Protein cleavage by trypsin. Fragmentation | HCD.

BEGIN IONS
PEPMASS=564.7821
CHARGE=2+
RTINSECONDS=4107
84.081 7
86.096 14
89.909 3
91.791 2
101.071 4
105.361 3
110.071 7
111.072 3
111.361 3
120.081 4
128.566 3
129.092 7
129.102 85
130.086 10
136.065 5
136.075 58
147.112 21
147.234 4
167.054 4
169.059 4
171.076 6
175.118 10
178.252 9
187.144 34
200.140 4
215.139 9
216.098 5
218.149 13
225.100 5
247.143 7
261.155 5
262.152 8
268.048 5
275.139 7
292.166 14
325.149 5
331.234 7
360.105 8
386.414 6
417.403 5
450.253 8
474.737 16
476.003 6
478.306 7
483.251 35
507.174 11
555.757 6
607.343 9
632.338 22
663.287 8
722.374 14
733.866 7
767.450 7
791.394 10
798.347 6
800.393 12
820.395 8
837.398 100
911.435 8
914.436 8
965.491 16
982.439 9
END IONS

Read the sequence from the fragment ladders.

The uncharged mass of the precursor at m/z 564.7821 (2+) is 1127.550 Da.

Beginning at water plus a proton (19.018), read the y ions from the C-terminus:
y1 147.112: +128.094 = K
y2 218.149: +71.037 = A
y3 331.234: +113.085 = L/I
y4 478.306: +147.072 = F
y5 607.343: +129.037 = E
y6 722.374: +115.031 = D
y7 837.398: +115.024 = D
y8 965.491: +128.093 = K
From the final y ion to the full peptide (MH+): 163.07 = Y

b series, read from the N-terminus, beginning at a proton (1.007):
b2 292.166: +291.159 = a gap that may be K + Y (this step gives no order)
b ion 982.439: +690.273 = a stretch of undetermined residues
Last b ion to MH+ minus water: 128.11 = K

The matched sequence, YKDDEFLAK, has a theoretical mass of 1127.550 Da. Note that the steps do not separate L from I.

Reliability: near certain
Ion assignments:
147.112: y1
218.149: y2
331.234: y3
478.306: y4
607.343: y5
722.374: y6
837.398: y7
965.491: y8
483.251: y8++
292.166: b2
982.439: b8
129.102: y1-H2O
130.086: y1-NH3
200.140: y2-H2O
474.737: y8-NH3++
275.139: b2-NH3
360.105: internal DDE
507.174: internal DDEF
84.081: imm. K-NH3
86.096: imm. L/I
120.081: imm. F
136.075: imm. Y